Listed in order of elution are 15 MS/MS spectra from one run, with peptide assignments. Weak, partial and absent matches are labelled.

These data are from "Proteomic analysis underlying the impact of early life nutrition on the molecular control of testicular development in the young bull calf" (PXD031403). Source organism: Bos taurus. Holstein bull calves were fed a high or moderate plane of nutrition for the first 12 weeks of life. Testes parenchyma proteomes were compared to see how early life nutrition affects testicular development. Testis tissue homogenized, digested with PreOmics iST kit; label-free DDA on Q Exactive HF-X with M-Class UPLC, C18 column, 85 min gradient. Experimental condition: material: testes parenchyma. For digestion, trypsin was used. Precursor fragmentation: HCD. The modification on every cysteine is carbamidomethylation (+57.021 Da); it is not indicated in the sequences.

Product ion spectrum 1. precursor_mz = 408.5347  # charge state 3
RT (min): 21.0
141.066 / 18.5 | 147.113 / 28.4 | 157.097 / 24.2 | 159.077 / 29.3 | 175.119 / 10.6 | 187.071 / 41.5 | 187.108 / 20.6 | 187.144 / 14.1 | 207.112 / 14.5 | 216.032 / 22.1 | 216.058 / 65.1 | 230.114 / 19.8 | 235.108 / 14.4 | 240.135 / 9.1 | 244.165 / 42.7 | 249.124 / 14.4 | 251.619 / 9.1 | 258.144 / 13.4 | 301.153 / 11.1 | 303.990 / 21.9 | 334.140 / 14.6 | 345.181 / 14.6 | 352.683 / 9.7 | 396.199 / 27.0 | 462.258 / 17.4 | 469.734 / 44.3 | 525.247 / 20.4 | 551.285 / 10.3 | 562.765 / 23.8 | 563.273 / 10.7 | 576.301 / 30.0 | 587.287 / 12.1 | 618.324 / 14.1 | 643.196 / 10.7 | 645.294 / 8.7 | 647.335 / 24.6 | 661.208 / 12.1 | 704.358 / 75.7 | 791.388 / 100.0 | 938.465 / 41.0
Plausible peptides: not identified

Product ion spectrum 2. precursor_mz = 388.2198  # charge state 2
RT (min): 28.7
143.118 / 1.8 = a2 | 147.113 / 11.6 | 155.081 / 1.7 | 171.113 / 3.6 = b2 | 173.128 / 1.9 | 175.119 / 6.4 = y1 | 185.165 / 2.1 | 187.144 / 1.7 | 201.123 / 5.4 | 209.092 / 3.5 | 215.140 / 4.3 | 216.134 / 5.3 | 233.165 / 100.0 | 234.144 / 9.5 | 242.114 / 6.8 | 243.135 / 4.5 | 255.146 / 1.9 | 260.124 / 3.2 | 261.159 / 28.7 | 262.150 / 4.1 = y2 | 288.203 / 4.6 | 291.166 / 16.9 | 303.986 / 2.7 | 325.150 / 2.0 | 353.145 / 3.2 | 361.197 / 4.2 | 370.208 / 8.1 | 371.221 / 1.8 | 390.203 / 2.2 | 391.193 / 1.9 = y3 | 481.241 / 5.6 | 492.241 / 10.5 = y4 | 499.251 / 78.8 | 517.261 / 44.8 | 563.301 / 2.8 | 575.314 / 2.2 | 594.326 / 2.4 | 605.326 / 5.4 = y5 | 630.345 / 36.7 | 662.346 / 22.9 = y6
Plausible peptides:
* LGLTESR - 85%
* IGLTESR - 5%
Leucine and isoleucine cannot be told apart here.

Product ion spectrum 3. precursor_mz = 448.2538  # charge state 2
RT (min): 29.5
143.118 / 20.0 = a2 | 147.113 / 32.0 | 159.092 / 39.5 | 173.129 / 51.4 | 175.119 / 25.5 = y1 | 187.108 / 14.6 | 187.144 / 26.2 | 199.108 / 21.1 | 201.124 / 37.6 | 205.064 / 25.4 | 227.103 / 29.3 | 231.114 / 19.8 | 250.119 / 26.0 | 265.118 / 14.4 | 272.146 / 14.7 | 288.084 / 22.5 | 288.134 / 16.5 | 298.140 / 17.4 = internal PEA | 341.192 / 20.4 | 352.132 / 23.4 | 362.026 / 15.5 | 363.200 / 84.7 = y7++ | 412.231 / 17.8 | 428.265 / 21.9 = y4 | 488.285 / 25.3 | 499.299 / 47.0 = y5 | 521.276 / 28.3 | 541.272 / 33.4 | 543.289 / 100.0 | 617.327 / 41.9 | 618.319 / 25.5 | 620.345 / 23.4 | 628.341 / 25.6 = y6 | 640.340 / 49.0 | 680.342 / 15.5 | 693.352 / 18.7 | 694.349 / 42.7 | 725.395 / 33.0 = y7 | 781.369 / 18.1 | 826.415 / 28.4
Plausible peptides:
* AVPEAPVGR - 90%

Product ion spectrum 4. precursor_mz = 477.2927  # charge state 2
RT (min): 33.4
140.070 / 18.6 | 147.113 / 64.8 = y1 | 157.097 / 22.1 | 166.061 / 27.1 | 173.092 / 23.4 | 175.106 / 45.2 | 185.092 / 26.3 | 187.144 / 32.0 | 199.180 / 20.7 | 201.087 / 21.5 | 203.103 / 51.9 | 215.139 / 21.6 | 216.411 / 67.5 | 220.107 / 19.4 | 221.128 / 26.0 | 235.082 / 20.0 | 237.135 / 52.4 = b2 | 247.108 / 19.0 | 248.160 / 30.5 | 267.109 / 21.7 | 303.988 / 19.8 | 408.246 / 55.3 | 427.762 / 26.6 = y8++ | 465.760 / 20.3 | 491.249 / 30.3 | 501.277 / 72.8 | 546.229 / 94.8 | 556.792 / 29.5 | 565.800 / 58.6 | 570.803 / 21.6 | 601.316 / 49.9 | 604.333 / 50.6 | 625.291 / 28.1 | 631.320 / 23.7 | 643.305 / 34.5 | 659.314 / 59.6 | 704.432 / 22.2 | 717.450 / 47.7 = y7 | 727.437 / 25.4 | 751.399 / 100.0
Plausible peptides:
* VHSVSILAK - 50%

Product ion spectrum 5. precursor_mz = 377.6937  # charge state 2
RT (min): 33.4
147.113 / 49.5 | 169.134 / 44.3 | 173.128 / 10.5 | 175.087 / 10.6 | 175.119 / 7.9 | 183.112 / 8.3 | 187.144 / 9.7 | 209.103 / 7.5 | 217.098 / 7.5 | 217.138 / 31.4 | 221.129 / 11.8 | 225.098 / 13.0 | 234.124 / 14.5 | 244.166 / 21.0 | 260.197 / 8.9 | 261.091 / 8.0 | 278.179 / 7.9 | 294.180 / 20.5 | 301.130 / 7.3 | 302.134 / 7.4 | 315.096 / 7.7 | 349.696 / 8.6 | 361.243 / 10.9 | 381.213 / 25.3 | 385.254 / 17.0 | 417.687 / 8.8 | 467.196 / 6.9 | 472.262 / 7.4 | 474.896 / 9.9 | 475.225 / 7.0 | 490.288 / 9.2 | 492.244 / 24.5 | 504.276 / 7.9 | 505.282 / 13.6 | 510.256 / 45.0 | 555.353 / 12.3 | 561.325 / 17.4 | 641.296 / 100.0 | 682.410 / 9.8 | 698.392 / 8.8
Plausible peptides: no peptide assigned

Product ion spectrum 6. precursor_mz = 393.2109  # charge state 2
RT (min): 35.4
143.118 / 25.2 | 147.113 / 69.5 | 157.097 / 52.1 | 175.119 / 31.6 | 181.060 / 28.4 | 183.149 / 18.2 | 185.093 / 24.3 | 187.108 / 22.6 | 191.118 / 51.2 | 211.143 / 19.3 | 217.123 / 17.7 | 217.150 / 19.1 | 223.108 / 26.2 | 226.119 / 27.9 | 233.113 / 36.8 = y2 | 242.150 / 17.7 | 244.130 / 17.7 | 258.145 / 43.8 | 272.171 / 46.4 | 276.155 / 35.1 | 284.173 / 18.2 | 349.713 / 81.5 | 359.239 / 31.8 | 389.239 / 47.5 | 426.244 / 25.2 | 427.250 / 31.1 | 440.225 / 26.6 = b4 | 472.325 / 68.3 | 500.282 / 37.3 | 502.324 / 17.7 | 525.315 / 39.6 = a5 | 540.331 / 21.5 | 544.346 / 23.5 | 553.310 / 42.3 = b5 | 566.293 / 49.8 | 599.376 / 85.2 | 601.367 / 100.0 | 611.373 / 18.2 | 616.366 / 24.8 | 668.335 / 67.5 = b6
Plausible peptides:
* GREPIDV - 50%

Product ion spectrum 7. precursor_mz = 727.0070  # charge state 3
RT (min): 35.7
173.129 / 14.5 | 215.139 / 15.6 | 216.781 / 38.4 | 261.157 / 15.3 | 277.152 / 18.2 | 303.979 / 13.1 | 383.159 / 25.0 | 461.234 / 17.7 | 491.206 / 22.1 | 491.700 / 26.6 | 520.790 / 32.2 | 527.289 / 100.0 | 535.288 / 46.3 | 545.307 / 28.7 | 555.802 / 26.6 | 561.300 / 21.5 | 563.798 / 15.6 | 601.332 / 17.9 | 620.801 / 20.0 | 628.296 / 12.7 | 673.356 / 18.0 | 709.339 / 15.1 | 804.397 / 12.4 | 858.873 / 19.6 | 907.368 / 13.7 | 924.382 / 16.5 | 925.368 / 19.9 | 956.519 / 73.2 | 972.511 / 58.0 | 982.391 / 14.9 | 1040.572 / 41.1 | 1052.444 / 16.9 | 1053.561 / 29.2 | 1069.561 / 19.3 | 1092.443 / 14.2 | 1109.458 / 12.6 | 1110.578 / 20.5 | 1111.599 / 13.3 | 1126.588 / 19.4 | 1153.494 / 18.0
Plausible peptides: no confident match

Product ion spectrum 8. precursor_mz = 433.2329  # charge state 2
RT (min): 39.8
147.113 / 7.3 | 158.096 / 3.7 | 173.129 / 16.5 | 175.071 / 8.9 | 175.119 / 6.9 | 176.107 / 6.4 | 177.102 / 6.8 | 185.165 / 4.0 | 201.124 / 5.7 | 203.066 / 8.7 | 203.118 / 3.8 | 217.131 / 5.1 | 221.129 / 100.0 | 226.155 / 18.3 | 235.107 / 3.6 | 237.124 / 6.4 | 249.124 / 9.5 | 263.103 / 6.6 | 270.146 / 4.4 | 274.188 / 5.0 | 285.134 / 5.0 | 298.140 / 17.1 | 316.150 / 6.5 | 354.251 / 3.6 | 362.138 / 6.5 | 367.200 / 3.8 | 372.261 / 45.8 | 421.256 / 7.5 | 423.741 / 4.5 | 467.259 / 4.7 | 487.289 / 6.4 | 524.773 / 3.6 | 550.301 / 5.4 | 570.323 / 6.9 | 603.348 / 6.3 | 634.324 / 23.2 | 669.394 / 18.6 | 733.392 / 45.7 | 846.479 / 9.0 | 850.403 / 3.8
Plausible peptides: not identified
A peptide near this m/z would explain some peaks: TFDSIVM(+15.99)DPKK [z=3] - 147.113 -> y1 | 249.124 -> b2 | 372.261 -> y3 | 487.289 -> y4 | 634.324 -> y5 | 733.392 -> y6 | 846.479 -> y7

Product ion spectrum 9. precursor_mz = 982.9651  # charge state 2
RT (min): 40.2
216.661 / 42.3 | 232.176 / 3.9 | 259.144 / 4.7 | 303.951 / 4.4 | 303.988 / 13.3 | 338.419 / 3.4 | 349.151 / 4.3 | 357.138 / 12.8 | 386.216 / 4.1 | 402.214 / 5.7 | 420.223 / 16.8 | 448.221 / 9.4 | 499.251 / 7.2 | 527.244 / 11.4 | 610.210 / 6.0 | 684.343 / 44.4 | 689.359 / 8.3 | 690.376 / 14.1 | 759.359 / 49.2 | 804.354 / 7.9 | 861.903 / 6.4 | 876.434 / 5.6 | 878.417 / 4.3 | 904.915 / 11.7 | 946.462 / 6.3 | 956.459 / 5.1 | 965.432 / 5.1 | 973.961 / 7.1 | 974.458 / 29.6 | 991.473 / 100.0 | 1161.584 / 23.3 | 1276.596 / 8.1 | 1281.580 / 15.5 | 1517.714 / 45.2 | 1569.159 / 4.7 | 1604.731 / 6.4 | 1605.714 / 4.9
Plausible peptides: unknown

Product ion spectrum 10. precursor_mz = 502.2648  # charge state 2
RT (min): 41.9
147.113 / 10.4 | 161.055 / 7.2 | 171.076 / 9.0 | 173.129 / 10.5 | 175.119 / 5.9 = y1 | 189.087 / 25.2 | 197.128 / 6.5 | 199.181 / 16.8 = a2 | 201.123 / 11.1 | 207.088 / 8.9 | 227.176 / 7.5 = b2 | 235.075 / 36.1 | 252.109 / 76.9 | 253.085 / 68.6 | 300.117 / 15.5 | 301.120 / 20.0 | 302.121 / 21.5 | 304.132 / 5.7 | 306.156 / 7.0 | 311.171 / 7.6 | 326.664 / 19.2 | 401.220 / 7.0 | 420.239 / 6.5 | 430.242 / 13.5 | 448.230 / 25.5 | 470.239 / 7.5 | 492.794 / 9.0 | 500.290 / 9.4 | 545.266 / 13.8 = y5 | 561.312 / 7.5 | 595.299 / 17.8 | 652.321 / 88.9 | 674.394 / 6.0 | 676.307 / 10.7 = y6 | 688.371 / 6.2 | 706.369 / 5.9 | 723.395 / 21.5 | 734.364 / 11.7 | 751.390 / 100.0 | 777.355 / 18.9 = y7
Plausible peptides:
* LLTMPSGER - 80%
Likely co-fragmented peptide: HNPVFGVM(+15.99)S [z=2] - 252.109 -> b2 | 253.085 -> y2 | 448.230 -> b4 | 595.299 -> b5 | 652.321 -> b6 | 751.390 -> b7

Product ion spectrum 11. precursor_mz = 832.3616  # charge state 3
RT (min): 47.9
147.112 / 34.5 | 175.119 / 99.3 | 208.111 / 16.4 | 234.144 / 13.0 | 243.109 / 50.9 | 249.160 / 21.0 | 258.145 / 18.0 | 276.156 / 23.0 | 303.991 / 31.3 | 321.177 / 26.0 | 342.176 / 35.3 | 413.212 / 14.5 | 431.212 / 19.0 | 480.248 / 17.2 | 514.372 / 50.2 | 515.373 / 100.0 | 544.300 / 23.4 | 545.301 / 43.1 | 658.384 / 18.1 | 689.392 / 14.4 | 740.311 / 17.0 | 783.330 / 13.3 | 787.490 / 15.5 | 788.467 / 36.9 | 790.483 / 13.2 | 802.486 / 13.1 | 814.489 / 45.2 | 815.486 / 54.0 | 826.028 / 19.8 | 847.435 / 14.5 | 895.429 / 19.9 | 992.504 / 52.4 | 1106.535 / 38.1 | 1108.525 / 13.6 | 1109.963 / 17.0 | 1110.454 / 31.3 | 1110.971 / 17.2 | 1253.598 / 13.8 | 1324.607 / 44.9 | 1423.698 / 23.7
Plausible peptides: none found

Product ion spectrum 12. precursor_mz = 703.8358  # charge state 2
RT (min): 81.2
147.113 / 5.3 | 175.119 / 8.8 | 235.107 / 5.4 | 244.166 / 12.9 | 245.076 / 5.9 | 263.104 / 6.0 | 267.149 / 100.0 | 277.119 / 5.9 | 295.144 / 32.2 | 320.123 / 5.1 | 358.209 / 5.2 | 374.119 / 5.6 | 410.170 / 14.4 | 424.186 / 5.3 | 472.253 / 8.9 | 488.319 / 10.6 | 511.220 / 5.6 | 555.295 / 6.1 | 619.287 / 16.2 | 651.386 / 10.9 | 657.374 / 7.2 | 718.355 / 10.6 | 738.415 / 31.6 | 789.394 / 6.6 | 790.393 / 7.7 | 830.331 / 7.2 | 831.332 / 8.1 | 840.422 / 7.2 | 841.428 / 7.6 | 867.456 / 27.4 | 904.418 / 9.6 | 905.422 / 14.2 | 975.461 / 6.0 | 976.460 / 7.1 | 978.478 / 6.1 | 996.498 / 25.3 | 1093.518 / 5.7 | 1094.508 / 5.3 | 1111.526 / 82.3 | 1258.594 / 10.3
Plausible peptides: unidentified
A peptide near this m/z would explain some peaks: FFDEESYSLLR [z=2] - 175.119 -> y1 | 295.144 -> b2 | 410.170 -> b3 | 488.319 -> y4 | 651.386 -> y5 | 738.415 -> y6 | 867.456 -> y7 | 996.498 -> y8 | 1111.526 -> y9 | 1258.594 -> y10

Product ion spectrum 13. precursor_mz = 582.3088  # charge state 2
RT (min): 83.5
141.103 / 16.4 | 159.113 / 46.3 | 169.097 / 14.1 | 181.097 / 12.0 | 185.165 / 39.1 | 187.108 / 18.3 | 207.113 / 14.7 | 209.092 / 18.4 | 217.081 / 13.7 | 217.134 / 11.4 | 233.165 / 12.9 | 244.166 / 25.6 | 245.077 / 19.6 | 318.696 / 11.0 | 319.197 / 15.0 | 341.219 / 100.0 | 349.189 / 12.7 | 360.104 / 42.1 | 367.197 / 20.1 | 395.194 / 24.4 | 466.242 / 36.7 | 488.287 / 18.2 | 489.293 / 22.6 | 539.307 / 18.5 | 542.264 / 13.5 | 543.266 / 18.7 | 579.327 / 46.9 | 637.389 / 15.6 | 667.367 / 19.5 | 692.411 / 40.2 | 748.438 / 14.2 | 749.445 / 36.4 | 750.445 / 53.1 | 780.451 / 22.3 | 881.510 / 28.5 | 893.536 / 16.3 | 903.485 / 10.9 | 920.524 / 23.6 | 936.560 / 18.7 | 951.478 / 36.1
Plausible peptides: no peptide assigned

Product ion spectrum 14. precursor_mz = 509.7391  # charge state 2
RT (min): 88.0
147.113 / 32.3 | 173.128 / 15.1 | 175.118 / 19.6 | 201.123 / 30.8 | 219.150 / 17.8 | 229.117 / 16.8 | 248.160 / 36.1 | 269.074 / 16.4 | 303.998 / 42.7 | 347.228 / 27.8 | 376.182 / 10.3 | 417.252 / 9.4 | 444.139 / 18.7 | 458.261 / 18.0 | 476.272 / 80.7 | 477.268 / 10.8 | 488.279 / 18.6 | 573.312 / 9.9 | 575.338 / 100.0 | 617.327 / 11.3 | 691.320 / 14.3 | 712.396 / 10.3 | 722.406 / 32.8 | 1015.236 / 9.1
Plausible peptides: unidentified

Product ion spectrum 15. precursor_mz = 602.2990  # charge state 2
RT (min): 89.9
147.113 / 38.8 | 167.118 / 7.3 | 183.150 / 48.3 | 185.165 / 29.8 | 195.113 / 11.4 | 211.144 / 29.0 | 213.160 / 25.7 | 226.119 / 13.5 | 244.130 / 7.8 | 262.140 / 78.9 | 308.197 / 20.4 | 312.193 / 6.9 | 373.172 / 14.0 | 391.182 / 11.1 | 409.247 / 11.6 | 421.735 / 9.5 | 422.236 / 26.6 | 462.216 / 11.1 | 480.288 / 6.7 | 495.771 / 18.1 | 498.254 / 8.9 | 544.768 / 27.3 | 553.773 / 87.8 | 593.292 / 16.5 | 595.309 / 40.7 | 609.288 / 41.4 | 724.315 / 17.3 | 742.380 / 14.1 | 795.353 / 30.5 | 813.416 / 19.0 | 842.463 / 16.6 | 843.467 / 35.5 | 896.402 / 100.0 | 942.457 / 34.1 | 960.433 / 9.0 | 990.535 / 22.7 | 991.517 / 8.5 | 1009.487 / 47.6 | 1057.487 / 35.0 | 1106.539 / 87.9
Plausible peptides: no reliable match